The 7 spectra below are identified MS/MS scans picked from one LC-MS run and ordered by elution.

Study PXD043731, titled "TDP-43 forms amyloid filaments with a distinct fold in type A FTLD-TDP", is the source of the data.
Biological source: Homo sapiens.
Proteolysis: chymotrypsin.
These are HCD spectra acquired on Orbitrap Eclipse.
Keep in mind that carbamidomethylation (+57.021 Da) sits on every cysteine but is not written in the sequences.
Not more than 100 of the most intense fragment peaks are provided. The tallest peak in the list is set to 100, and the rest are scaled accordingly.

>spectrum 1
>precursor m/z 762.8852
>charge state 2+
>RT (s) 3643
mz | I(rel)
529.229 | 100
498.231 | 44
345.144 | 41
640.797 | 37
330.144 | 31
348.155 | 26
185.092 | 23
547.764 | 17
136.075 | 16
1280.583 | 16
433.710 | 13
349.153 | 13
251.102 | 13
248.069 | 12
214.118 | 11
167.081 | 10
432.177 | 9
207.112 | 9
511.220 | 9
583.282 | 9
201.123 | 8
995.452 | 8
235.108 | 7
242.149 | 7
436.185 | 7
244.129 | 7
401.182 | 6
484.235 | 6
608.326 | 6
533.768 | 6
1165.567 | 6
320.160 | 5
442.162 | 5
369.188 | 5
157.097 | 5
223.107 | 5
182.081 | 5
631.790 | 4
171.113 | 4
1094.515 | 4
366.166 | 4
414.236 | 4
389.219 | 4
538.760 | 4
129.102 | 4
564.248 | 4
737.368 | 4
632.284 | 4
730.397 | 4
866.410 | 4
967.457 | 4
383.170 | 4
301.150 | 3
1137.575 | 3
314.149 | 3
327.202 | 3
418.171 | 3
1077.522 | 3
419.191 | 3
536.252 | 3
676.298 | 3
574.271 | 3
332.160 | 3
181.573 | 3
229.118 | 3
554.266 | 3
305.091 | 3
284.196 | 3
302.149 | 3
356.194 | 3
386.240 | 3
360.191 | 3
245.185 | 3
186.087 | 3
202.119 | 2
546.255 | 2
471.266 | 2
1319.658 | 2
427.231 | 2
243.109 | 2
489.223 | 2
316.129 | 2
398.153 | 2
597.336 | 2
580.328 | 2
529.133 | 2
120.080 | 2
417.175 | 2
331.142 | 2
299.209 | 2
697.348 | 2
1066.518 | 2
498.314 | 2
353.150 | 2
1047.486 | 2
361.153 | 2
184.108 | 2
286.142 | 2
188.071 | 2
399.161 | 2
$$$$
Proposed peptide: LRSNHEEEVADLL [98%]
Monoisotopic mass: 1523.7580 Da
Mass error: -1.4 ppm
Species: Homo sapiens
Neutral mass: 1523.756 Da
Identified fragments: 245.185 is y2 | 369.188 is b6(2+) | 433.710 is b7(2+) | 471.266 is b4 | 489.223 is b8-18(2+) | 498.231 is b8(2+) | 538.760 is b9-18(2+) | 547.764 is b9(2+) | 580.328 is a5 | 583.282 is b10(2+) | 608.326 is b5 | 631.790 is b11-18(2+) | 632.284 is b11-17(2+) | 640.797 is b11(2+) | 737.368 is b6 | 866.410 is b7 | 967.457 is a8 | 995.452 is b8 | 1094.515 is b9 | 1165.567 is b10 | 1280.583 is b11

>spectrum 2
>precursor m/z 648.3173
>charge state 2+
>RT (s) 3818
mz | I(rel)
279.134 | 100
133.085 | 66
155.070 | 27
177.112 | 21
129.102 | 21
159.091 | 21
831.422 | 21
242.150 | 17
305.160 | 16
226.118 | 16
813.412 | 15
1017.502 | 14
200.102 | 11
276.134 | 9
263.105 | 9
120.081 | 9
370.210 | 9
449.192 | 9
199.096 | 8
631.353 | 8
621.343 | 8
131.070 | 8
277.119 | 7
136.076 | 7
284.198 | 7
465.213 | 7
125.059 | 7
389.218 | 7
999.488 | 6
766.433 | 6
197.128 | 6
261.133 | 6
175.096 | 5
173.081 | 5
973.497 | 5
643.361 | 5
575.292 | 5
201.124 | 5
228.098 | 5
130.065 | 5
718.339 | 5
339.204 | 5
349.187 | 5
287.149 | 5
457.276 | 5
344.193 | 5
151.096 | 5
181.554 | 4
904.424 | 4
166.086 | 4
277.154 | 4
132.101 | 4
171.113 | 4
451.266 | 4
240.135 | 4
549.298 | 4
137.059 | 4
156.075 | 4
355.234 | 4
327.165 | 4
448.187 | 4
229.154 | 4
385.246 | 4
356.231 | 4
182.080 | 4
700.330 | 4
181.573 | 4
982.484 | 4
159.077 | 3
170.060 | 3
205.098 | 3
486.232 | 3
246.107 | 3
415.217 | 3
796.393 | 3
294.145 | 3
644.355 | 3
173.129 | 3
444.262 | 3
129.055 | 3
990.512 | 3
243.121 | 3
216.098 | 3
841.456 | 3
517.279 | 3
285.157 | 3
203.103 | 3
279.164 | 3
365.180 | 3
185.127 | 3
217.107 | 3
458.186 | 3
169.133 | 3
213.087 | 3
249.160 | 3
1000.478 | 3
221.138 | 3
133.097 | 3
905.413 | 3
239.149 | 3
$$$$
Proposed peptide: SGTETNKIWPY [99%]
Monoisotopic mass: 1294.6194 Da
Mass error: +0.5 ppm
Neutral mass: 1294.620 Da
Identified fragments: 136.076 is immonium Y | 159.091 is immonium W | 182.080 is y1 | 228.098 is b3-18 | 246.107 is b3 | 279.134 is y2 | 344.193 is internal TNK | 356.231 is internal NKI | 457.276 is internal TNKI | 458.186 is b5-18 | 465.213 is y3 | 700.330 is b7-18 | 718.339 is b7 | 813.412 is b8-18 | 831.422 is b8 | 999.488 is b9-18 | 1000.478 is b9-17 | 1017.502 is b9

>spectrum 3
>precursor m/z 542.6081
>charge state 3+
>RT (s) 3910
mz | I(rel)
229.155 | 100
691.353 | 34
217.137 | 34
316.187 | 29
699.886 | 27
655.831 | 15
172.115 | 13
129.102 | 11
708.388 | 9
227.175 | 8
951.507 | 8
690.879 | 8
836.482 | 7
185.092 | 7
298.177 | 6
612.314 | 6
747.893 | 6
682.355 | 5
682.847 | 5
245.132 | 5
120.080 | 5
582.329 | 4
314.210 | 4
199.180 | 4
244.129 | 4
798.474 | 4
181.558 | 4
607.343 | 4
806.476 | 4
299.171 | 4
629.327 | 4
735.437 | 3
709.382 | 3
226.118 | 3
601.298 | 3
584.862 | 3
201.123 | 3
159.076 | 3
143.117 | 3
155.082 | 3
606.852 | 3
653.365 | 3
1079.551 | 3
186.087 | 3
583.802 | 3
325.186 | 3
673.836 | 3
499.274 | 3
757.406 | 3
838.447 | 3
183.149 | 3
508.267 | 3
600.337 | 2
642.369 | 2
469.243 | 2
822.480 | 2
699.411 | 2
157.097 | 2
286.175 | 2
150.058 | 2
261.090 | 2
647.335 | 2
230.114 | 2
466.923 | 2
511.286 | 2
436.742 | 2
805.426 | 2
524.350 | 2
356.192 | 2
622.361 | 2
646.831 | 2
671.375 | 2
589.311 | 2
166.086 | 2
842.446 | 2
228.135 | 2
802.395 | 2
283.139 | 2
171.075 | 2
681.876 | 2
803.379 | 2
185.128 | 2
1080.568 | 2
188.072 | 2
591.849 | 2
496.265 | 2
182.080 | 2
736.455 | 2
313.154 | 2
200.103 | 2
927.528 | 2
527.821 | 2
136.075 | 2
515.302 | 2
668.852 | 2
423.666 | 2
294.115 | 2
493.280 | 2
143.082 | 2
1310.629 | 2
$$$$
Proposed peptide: MIASGSQDKTVRFW [99%]
Monoisotopic mass: 1624.8032 Da
Mass error: -0.4 ppm
Species: Homo sapiens
Neutral mass: 1624.802 Da
Identified fragments: 120.080 is immonium F | 217.137 is a2 | 245.132 is b2 | 508.267 is y3 | 583.802 is y9(2+) | 607.343 is y4 | 612.314 is y10(2+) | 629.327 is b12-17(2+) | 646.831 is y11-18(2+) | 647.335 is y11-18(2+) isotope | 655.831 is y11(2+) | 682.355 is y12-18(2+) | 691.353 is y12(2+) | 708.388 is y5 | 747.893 is y13(2+) | 836.482 is y6 | 951.507 is y7 | 1079.551 is y8 | 1310.629 is y11

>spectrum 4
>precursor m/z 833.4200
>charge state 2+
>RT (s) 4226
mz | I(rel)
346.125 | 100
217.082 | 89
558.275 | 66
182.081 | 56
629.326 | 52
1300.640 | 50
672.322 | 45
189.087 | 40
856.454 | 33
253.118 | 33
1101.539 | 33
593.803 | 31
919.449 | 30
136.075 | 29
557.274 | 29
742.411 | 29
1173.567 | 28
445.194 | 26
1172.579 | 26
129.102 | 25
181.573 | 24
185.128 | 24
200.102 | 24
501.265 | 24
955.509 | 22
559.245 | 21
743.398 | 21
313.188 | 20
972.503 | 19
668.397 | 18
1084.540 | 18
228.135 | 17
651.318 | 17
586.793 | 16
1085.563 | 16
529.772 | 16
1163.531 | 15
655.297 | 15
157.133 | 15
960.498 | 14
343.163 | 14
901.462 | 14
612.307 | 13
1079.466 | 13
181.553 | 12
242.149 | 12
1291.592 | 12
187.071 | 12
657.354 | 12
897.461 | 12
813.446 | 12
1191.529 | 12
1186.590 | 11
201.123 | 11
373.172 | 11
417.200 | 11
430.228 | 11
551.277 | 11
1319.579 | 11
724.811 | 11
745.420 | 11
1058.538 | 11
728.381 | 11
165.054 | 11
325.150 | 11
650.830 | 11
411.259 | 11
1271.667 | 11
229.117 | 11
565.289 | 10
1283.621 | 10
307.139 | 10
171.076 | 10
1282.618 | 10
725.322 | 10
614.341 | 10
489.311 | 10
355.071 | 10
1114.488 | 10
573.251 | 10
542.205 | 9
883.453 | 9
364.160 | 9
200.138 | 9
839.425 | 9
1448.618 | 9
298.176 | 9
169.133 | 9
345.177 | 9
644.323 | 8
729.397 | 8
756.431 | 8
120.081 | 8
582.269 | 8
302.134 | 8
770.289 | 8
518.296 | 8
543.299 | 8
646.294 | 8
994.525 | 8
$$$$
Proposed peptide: SEEVNIKTAEAQLAY [99%]
Monoisotopic mass: 1664.8257 Da
Mass error: -0.2 ppm
Species: Homo sapiens
Neutral mass: 1664.825 Da
Identified fragments: 136.075 is immonium Y | 182.081 is y1 | 189.087 is a2 | 217.082 is b2 | 253.118 is y2 | 302.134 is internal TAE | 313.188 is internal AQL | 325.150 is internal EVN-18 | 343.163 is internal EVN | 346.125 is b3 | 373.172 is internal TAEA | 417.200 is a4 | 430.228 is internal KTAE | 445.194 is b4 | 542.205 is b5-17 | 551.277 is b10(2+) | 559.245 is b5 | 565.289 is y5 | 586.793 is b11(2+) | 644.323 is a6 | 650.830 is b12(2+) | 655.297 is b6-17 | 672.322 is b6 | 883.453 is b8-18 | 901.462 is b8 | 972.503 is b9 | 994.525 is y9 | 1101.539 is b10 | 1172.579 is b11 | 1282.618 is b12-18 | 1283.621 is b12-17 | 1300.640 is b12

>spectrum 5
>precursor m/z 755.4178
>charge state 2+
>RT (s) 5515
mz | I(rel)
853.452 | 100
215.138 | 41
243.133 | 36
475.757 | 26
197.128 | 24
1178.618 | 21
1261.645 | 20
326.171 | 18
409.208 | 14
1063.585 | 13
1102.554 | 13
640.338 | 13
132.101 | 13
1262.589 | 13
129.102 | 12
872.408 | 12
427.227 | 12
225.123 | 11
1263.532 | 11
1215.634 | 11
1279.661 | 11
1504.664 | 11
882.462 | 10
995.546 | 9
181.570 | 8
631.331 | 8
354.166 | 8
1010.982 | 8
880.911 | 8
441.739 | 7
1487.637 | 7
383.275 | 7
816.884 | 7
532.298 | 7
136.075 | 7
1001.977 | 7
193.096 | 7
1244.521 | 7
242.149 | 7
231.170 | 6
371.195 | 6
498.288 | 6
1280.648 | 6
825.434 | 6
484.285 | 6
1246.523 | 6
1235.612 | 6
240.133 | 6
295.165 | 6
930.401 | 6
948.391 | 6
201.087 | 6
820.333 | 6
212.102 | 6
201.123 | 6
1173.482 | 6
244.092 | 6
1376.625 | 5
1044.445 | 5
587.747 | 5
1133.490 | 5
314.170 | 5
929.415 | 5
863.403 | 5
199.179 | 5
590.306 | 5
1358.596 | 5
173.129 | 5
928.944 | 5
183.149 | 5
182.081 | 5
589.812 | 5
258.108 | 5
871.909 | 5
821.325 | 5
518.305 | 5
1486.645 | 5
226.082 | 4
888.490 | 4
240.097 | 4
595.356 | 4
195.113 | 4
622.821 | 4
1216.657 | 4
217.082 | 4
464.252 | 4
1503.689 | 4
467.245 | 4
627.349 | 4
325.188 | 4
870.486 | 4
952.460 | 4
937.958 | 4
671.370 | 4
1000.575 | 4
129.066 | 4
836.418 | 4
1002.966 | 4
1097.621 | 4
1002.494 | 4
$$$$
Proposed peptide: IIRPDSGNPLDTVL [99%]
Monoisotopic mass: 1508.8199 Da
Mass error: +0.8 ppm
Species: Homo sapiens
Neutral mass: 1508.821 Da
Identified fragments: 132.101 is y1 | 199.179 is a2 | 231.170 is y2 | 325.188 is internal NPL | 326.171 is internal PLD | 383.275 is b3 | 427.227 is b8(2+) | 467.245 is b9-17(2+) | 475.757 is b9(2+) | 532.298 is b10(2+) | 589.812 is b11(2+) | 595.356 is b5 | 631.331 is b12-18(2+) | 640.338 is b12(2+) | 836.418 is b8-17 | 853.452 is b8 | 1063.585 is b10 | 1178.618 is b11 | 1261.645 is b12-18 | 1279.661 is b12

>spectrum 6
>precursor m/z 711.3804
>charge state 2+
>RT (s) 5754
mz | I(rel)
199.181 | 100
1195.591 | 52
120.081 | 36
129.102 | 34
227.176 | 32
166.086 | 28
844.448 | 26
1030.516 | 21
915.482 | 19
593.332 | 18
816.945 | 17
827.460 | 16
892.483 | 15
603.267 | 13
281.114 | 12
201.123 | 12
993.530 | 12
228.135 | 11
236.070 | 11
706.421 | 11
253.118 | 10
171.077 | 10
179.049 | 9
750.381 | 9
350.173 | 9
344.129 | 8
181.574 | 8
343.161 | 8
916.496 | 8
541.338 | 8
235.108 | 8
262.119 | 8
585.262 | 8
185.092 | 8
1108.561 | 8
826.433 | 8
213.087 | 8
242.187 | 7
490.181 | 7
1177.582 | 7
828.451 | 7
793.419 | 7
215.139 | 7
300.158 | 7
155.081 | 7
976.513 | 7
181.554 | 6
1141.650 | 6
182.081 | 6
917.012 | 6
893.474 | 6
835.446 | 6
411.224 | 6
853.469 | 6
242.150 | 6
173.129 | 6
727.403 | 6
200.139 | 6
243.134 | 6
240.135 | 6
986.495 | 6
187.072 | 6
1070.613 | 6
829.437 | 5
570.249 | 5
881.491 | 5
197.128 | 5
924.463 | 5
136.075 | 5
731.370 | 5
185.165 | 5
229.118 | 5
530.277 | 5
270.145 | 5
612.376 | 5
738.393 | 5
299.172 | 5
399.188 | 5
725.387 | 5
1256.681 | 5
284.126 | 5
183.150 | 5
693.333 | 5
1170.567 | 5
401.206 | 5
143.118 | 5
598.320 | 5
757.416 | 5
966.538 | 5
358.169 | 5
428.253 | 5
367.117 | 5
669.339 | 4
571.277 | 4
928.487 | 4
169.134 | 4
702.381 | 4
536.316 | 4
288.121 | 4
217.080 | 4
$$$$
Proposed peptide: LISDTGELKLADF [99%]
Monoisotopic mass: 1420.7450 Da
Mass error: +0.9 ppm
Species: Homo sapiens
Neutral mass: 1420.746 Da
Identified fragments: 120.081 is immonium F | 166.086 is y1 | 199.181 is a2 | 227.176 is b2 | 281.114 is y2 | 288.121 is internal TGE | 300.158 is internal GEL | 401.206 is internal TGEL | 411.224 is b4-18 | 428.253 is internal GELK | 530.277 is b5 | 593.332 is y5 | 702.381 is precursor-18(2+) | 706.421 is y6 | 829.437 is b8 | 835.446 is y7 | 892.483 is y8 | 976.513 is y9-17 | 993.530 is y9 | 1070.613 is b10 | 1108.561 is y10 | 1141.650 is b11 | 1177.582 is y11-18 | 1195.591 is y11 | 1256.681 is b12

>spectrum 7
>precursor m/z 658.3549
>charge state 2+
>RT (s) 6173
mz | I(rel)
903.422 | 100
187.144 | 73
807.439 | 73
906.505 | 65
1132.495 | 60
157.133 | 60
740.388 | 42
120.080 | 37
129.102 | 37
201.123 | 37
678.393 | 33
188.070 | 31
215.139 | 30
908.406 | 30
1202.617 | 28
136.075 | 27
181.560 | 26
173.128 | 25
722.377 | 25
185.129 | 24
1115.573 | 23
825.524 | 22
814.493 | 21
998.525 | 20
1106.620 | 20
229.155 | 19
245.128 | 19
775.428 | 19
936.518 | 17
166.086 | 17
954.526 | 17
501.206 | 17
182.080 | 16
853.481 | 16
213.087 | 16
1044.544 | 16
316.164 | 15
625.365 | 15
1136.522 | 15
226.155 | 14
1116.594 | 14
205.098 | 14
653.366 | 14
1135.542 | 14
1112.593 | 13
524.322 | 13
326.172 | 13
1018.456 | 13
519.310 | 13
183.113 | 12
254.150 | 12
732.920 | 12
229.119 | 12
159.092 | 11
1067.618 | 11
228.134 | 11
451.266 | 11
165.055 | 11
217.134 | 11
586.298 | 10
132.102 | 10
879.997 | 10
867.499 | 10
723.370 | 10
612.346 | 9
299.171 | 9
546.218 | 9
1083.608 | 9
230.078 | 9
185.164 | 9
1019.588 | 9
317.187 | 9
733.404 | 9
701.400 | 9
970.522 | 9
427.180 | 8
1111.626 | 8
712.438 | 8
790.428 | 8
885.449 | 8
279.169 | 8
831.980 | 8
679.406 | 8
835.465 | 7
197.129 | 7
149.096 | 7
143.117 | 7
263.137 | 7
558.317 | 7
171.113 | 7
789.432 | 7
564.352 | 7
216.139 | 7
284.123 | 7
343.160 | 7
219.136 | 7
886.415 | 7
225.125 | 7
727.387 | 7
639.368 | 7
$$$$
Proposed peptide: LSADDLRINLW [90%]
Monoisotopic mass: 1314.6932 Da
Mass error: +1.6 ppm
Neutral mass: 1314.695 Da
Identified fragments: 159.092 is immonium W | 173.128 is a2 | 183.113 is b2-18 | 201.123 is b2 | 205.098 is y1 | 254.150 is b3-18 | 701.400 is y5 | 814.493 is y6 | 998.525 is b9 | 1044.544 is y8 | 1083.608 is a10 | 1111.626 is b10 | 1115.573 is y9 | 1202.617 is y10